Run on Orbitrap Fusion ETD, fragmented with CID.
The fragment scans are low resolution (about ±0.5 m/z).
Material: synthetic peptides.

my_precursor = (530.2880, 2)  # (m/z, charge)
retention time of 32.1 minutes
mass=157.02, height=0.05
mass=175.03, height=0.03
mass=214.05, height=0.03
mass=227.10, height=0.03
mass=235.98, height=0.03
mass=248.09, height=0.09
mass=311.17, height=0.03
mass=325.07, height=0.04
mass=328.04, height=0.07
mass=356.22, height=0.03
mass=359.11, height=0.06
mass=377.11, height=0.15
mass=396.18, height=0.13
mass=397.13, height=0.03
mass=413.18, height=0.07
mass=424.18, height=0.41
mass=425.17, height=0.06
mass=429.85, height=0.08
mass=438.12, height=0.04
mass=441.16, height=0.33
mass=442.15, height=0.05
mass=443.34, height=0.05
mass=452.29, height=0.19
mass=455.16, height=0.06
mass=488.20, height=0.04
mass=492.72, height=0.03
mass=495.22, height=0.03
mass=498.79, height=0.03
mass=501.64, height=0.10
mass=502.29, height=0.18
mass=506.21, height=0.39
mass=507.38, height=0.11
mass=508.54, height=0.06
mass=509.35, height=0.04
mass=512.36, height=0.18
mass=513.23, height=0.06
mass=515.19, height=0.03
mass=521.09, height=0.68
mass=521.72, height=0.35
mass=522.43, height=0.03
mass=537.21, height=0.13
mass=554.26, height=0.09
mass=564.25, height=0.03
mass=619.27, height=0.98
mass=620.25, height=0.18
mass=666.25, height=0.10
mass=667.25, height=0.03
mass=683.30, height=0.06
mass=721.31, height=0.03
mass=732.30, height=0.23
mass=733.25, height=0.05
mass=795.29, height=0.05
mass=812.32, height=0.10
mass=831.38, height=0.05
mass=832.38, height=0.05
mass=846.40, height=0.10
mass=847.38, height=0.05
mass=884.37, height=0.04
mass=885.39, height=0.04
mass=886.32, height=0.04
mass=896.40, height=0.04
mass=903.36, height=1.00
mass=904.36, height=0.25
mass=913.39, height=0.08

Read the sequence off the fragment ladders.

For precursor m/z 530.2880 and charge 2+: neutral mass 1058.561 Da.

y ladder, starting at 19.018 for water plus a proton, read from the C-terminus:
y2 248.09: +229.07 = a gap that could be D + N, or K/Q + T
y3 377.11: +129.02 = E
y4 506.21: +129.10 = E
y5 619.27: +113.06 = L/I
y6 732.30: +113.03 = L/I
y7 846.40: +114.10 = N
y8 903.36: +56.96 = G
From the last y ion to the intact peptide (MH+): 156.21 = a gap that could be R, or G + V

Beginning at a proton (1.007), read the b ions from the N-terminus:
b? 157.02: +156.01 = a gap that could be R, or G + V
b? 214.05: +57.03 = G
b? 328.04: +113.99 = N
b? 441.16: +113.12 = L/I
b? 554.26: +113.10 = L/I
b? 683.30: +129.04 = E
b? 812.32: +129.02 = E
b? 913.39: +101.07 = T
From the last b ion up to MH+ less water: 128.17 = K/Q

Sequence with mass gaps: [gap 156.01]GNLLEET(K/Q). Read L as L or I.

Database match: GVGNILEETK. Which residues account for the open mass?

The gap of 156.01 is GV, calculated 156.090.
Total: 1058.561 Da calculated, 1058.561 Da from the precursor.

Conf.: 0.99
Peaks accounted for: [(248.09, "y2"), (377.11, "y3"), (506.21, "y4"), (619.27, "y5"), (732.30, "y6"), (846.40, "y7"), (903.36, "y8"), (452.29, "y8^2+"), (501.64, "y9^2+"), (157.02, "b2"), (214.05, "b3"), (328.04, "b4"), (441.16, "b5"), (554.26, "b6"), (683.30, "b7"), (812.32, "b8"), (913.39, "b9"), (359.11, "y3-H2O"), (488.20, "y4-H2O"), (311.17, "b4-NH3"), (537.21, "b6-NH3"), (666.25, "b7-NH3"), (795.29, "b8-NH3"), (896.40, "b9-NH3"), (413.18, "a5"), (424.18, "y7^2+ or b5-NH3"), (521.09, "precursor-H2O^2+"), (442.15, "b5 M+1"), (507.38, "y4 M+1"), (620.25, "y5 M+1"), (667.25, "b7-NH3 M+1"), (733.25, "y6 M+1"), (847.38, "y7 M+1"), (904.36, "y8 M+1")]